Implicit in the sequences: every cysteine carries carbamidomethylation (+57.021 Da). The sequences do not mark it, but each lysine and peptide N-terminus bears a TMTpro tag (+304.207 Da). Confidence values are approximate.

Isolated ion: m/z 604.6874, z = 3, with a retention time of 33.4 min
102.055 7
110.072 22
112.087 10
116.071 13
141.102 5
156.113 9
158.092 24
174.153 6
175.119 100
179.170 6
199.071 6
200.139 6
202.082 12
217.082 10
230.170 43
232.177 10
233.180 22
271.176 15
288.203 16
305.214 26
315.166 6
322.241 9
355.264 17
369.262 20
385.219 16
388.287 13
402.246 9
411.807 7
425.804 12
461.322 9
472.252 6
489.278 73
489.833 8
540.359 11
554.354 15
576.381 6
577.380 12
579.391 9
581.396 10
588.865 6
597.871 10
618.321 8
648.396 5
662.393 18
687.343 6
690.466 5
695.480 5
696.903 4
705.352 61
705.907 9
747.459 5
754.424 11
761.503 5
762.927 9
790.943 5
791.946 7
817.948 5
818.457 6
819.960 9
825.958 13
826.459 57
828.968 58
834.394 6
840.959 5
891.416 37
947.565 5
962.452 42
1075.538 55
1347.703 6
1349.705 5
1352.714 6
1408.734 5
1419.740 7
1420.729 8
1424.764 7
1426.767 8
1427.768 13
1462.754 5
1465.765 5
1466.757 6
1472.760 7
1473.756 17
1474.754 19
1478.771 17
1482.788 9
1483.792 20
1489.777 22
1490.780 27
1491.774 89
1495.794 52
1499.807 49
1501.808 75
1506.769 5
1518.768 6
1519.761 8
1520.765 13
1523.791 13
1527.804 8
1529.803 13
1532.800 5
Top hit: KLAGESESNLR
Confidence: confident, 99%
Close rivals: none close
Modified residues: only the fixed ones
Molecular formula: C65[13C]14H136N18[15N]4O25
Mass error: +0.3 ppm
Matched intensity: 38%
Bond coverage: 10 of 10
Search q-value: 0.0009
Source protein: Transitional endoplasmic reticulum ATPase (VCP, P55072)
Location: 277-287
Organism: Homo sapiens
Peptide ends: one end was not made by the enzyme
Marked peaks:
102.055 → E immonium
112.087 → R-NH3 immonium
158.092 → y1-NH3
175.119 → y1
271.176 → y2-NH3
288.203 → y2
305.214 → whole tag
315.166 → int SNL
369.262 → b1++
385.219 → y3-NH3
402.246 → y3
425.804 → b2++
461.322 → b3++
472.252 → y4-NH3
489.278 → y4
489.833 → b4++
554.354 → b5++
588.865 → b6-H2O++
597.871 → b6++
618.321 → y5
662.393 → b7++
687.343 → y6-H2O
696.903 → b8-H2O++
705.352 → y6
705.907 → b8++
762.927 → b9++
834.394 → y7
891.416 → y8
962.452 → y9
1075.538 → y10

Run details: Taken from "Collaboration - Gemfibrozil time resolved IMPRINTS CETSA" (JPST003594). The sample originates from Homo sapiens. Time-resolved IMPRINTS-CETSA (thermal shift proteomics) study of PC3 prostate cancer cells treated with 1 mM gemfibrozil, to find proteins whose thermal stability changes over time after treatment. DMSO control and four treatment times (30 min, 2 h, 6 h, 12 h) in three biological replicates were TMT16-multiplexed per heating temperature and fractionated before LC-MS. Experimental condition: strain: PC3; fraction: 12. The digest was prepared with trypsin. Tandem mass spectra were obtained on Q Exactive by means of HCD fragmentation.